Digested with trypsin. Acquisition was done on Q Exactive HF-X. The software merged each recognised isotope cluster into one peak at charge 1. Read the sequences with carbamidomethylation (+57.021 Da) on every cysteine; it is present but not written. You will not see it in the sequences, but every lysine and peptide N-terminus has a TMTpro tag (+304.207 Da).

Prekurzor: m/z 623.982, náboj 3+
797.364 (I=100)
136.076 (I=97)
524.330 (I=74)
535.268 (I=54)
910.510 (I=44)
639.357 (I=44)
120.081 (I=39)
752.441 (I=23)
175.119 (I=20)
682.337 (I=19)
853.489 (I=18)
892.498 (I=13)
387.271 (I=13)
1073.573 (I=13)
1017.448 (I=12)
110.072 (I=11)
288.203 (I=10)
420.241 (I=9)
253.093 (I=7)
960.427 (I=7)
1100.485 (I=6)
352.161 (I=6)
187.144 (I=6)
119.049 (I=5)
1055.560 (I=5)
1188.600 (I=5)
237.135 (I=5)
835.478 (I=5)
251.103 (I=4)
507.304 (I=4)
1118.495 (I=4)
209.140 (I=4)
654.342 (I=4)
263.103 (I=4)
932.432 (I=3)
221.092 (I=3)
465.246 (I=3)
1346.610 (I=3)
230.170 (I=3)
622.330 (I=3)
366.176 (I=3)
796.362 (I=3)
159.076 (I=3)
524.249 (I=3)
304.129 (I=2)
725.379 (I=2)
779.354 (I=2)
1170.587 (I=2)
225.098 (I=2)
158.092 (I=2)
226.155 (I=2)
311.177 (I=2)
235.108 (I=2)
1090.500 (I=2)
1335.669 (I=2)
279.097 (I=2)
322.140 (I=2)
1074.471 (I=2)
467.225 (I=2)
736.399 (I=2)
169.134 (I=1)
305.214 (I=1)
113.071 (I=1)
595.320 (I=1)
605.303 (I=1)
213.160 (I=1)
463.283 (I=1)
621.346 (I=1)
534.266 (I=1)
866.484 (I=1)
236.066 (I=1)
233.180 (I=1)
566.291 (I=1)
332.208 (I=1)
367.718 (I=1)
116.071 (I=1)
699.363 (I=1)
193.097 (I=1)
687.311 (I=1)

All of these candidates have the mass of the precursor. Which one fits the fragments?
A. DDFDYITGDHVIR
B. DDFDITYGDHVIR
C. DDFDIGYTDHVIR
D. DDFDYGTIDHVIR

(D)
b and y ions that find a matching peak: 15 for A, 13 for B, 13 for C and 19 for D.

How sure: secure, 99%
Ion assignments:
* 797.364 = b4
* 136.076 = imm. Y
* 524.330 = y4
* 535.268 = b2
* 910.510 = y8
* 639.357 = y5
* 120.081 = imm. F
* 752.441 = y6
* 175.119 = y1
* 682.337 = b3
* 853.489 = y7
* 892.498 = y8-H2O
* 387.271 = y3
* 1073.573 = y9
* 1017.448 = b6
* 110.072 = imm. H
* 288.203 = y2
* 420.241 = b1
* 253.093 = int DH
* 960.427 = b5
* 1100.485 = b7-H2O
* 352.161 = int DHV
* 1055.560 = y9-H2O
* 1188.600 = y10
* 237.135 = int HV
* 835.478 = y7-H2O
* 251.103 = int DY-CO
* 507.304 = y4-NH3
* 1118.495 = b7
* 209.140 = int HV-CO
* 654.342 = a3
* 263.103 = int DF
* 932.432 = a5
* 221.092 = int YG
* 465.246 = int IDHV
* 1346.610 = b9
* 622.330 = y5-NH3
* 366.176 = int IDH
* 159.076 = int GT
* 304.129 = int YGT-H2O
* 779.354 = b4-H2O
* 1170.587 = y10-H2O
* 225.098 = int DH-CO
* 158.092 = y1-NH3
* 311.177 = y5-H2O++
* 235.108 = int DF-CO
* 1090.500 = a7
* 1335.669 = y11
* 279.097 = int DY
* 322.140 = int YGT
* 467.225 = int TIDH
* 305.214 = cleaved tag
* 213.160 = int VI
* 621.346 = y5-H2O
* 367.718 = y6-H2O++
* 193.097 = int YG-CO